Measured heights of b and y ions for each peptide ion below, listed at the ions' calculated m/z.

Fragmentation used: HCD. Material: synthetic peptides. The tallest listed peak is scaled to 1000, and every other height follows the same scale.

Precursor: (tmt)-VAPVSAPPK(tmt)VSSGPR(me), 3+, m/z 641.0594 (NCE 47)
172.108;110 [y3(2+)]
189.135;270 [y1]
286.187;60 [y2]
329.239;990 [b1]
343.209;60 [y3]
400.276;1000 [b2]
430.241;60 [y4]
487.303;20 [y7(2+)]
497.328;90 [b3]
517.273;90 [y5]
535.830;120 [y8(2+)]
584.356;280 [y9(2+)]
596.397;210 [b4]
616.341;70 [y6]
653.418;20 [b9(2+)]
663.391;60 [y11(2+)]
683.429;260 [b5]
754.466;110 [b6]
761.451;40 [y13(2+)]
973.599;20 [y7]
1070.652;110 [y8]
1167.705;160 [y9]
1238.742;30 [y10]
1325.774;60 [y11]
1521.895;30 [y13]

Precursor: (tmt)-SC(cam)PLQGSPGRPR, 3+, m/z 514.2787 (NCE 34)
175.119;100 [y1]
272.172;140 [y2]
291.677;250 [y5(2+)]
317.202;40 [b1]
335.193;80 [y6(2+)]
363.704;100 [y7(2+)]
427.733;110 [y8(2+)]
477.233;1000 [b2]
484.275;10 [y9(2+)]
485.294;30 [y4]
532.802;90 [y10(2+)]
574.286;30 [b3]
582.347;320 [y5]
612.817;60 [y11(2+)]
635.332;130 [b10(2+)]
669.379;50 [y6]
683.859;100 [b11(2+)]
687.370;330 [b4]
726.401;250 [y7]
815.428;40 [b5]
854.459;100 [y8]
872.450;50 [b6]
959.482;50 [b7]

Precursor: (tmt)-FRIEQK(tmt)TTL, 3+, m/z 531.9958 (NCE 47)
132.102;487 [y1]
233.150;692 [y2]
267.173;1000 [b2(2+)]
323.716;77 [b3(2+)]
334.197;51 [y3]
377.239;923 [b1]
388.237;641 [b4(2+)]
452.266;256 [b5(2+)]
531.324;103 [y7(2+)]
533.340;231 [b2]
609.374;103 [y8(2+)]
646.424;51 [b3]
691.455;154 [y4]
775.466;410 [b4]
819.514;103 [y5]
903.525;539 [b5]
948.556;128 [y6]
1061.640;103 [y7]

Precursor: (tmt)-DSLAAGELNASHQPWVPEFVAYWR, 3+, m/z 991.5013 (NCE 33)
175.119;70 [y1]
345.197;70 [b1]
545.313;40 [b3]
616.350;100 [b4]
687.387;40 [b5]
698.357;180 [b12(2+)]
762.386;1000 [b13(2+)]
873.452;120 [b7]
903.952;100 [b15(2+)]
953.486;190 [b16(2+)]
986.536;150 [b8]
1067.531;440 [y8]
1100.578;60 [b9]
1166.599;50 [y9]
1171.616;50 [b10]
1258.648;150 [b11]
1449.731;600 [y11]
1577.790;60 [y12]

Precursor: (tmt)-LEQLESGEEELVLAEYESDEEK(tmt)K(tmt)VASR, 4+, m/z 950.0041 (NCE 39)
175.119;120 [y1]
262.151;40 [y2]
333.188;100 [y3]
343.254;160 [b1]
432.257;60 [y4]
468.957;40 [y8(3+)]
472.297;310 [b2]
536.310;30 [y10(3+)]
573.890;110 [y6(2+)]
600.355;730 [b3]
633.679;20 [y12(3+)]
638.411;100 [y7(2+)]
700.372;20 [y14(3+)]
702.932;380 [y8(2+)]
713.440;600 [b4]
738.067;40 [y15(3+)]
760.446;50 [y9(2+)]
789.514;50 [y5]
803.962;190 [y10(2+)]
842.482;1000 [b5]
868.483;130 [y11(2+)]
929.514;420 [b6]
986.536;360 [b7]
1014.536;250 [y13(2+)]
1050.055;480 [y14(2+)]
1106.597;500 [y15(2+)]
1115.578;440 [b8]
1146.772;30 [y6]
1156.131;280 [y16(2+)]
1212.673;100 [y17(2+)]
1244.621;260 [b9]
1373.663;570 [b10]
1404.858;40 [y8]
1486.747;120 [b11]
1585.816;30 [b12]
1606.917;80 [y10]
1735.959;30 [y11]

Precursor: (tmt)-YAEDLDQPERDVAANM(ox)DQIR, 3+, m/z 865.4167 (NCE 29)
175.119;154 [y1]
393.234;115 [b1]
416.262;346 [y3]
464.271;77 [b2]
593.313;115 [b3]
708.340;385 [b4]
723.857;38 [b10(2+)]
781.370;115 [b11(2+)]
829.899;423 [y14(2+)]
830.904;231 [b12(2+)]
866.423;923 [b13(2+)]
901.942;77 [b14(2+)]
936.451;1000 [b6]
943.955;115 [y16(2+)]
958.963;77 [b15(2+)]
1033.510;38 [y9]
1064.510;192 [b7]
1089.994;77 [b17(2+)]
1210.566;38 [b19(2+)]

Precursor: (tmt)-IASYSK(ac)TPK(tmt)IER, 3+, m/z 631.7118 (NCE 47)
175.119;1000 [y1]
304.162;120 [y2]
343.254;750 [b1]
414.291;610 [b2]
417.246;90 [y3]
436.282;80 [y5(2+)]
501.323;770 [b3]
615.374;40 [y8(2+)]
664.387;330 [b4]
740.422;50 [y10(2+)]
751.419;260 [b5]
775.941;60 [y11(2+)]
871.556;310 [y5]
921.524;110 [b6]
972.604;70 [y6]
1022.572;90 [b7]
1229.741;70 [y8]
1392.805;60 [y9]

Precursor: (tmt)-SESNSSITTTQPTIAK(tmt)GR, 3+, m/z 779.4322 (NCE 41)
175.119;120 [y1]
232.140;90 [y2]
317.202;160 [b1]
330.721;30 [y4(2+)]
387.263;30 [y5(2+)]
437.787;20 [y6(2+)]
446.245;300 [b2]
486.314;400 [y7(2+)]
533.277;190 [b3]
550.343;40 [y8(2+)]
589.398;50 [y3]
600.867;60 [y9(2+)]
647.320;370 [b4]
651.391;40 [y10(2+)]
660.435;140 [y4]
701.914;40 [y11(2+)]
734.352;390 [b5]
821.384;1000 [b6]
874.567;120 [y6]
934.468;300 [b7]
971.620;860 [y7]
1035.516;130 [b8]
1099.678;120 [y8]
1136.563;40 [b9]
1200.726;120 [y9]
1237.611;20 [b10]
1301.774;80 [y10]
1365.670;20 [b11]
1402.822;80 [y11]
1515.906;20 [y12]

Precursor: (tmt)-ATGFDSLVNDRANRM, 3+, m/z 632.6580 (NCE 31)
150.058;30 [y1]
301.207;120 [b1]
306.159;20 [y2]
324.174;640 [y5(2+)]
381.687;20 [y6(2+)]
402.255;50 [b2]
420.202;20 [y3]
459.276;50 [b3]
488.243;10 [y8(2+)]
491.239;60 [y4]
544.785;30 [y9(2+)]
588.301;1000 [y10(2+)]
606.345;120 [b4]
647.341;30 [y5]
703.367;40 [b11(2+)]
721.372;460 [b5]
747.860;50 [y13(2+)]
795.907;40 [b13(2+)]
798.383;90 [y14(2+)]
808.404;200 [b6]
921.488;140 [b7]
1249.626;50 [b10]